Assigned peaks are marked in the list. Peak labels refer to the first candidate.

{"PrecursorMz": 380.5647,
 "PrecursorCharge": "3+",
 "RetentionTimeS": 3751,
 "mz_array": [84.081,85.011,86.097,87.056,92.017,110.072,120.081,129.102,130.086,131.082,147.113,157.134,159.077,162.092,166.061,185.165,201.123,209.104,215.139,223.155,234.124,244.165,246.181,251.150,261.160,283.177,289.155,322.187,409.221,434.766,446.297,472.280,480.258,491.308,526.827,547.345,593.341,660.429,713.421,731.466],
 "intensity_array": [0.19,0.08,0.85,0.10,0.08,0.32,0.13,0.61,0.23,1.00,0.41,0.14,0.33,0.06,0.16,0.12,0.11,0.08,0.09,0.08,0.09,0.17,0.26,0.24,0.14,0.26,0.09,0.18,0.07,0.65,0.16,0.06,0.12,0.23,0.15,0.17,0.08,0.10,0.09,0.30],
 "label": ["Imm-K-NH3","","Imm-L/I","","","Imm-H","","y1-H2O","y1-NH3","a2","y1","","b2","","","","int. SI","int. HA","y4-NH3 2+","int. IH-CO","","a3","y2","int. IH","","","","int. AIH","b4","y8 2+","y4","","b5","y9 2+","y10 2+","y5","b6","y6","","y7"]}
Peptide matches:
1. SAIHALTSIVK (high)
Modifications: none
Chemical formula: C51H90N14O15
Calculated monoisotopic mass: 1138.6710 Da
Share of listed intensity explained: 82%
Bonds covered: 9 of 10
Protein: Mitochondrial 2-oxoglutarate/malate carrier protein (WBGene00090651, A0A2A6BUV7)
Residues: 51-61
Measured neutral mass: 1138.672 Da

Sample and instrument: Species in the dataset: Caenorhabditis briggsae and Pristionchus pacificus. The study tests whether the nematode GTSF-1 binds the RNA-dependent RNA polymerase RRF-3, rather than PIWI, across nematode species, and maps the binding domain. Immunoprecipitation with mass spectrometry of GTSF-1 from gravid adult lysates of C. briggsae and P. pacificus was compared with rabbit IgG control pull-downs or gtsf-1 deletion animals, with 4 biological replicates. The proteins had been digested by trypsin. For these measurements the instrument was Q Exactive Plus and fragmentation was done by HCD.